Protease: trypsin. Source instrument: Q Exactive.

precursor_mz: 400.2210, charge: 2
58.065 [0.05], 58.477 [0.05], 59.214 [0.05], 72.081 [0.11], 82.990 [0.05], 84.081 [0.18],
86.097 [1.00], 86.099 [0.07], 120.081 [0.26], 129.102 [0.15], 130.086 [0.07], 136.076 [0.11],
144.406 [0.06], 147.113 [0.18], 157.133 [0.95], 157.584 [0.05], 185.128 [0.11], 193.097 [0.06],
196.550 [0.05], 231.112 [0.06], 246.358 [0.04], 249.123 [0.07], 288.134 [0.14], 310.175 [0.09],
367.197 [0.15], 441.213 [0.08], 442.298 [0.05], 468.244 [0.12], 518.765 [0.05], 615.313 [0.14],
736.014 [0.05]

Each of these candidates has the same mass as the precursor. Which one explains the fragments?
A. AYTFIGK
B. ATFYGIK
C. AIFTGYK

C, which is AIFTGYK. b and y ions that find a matching peak: 1 for A, 1 for B and 6 for C.

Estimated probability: 0.99
Marked peaks: [(86.097, "imm. L/I"), (157.133, "a2"), (120.081, "imm. F"), (147.113, "y1"), (84.081, "imm. K-NH3"), (129.102, "y1-H2O"), (367.197, "y3"), (615.313, "y5"), (468.244, "y4"), (185.128, "b2"), (136.076, "imm. Y"), (310.175, "y2"), (130.086, "y1-NH3"), (249.123, "internal FT"), (231.112, "internal FT-H2O")]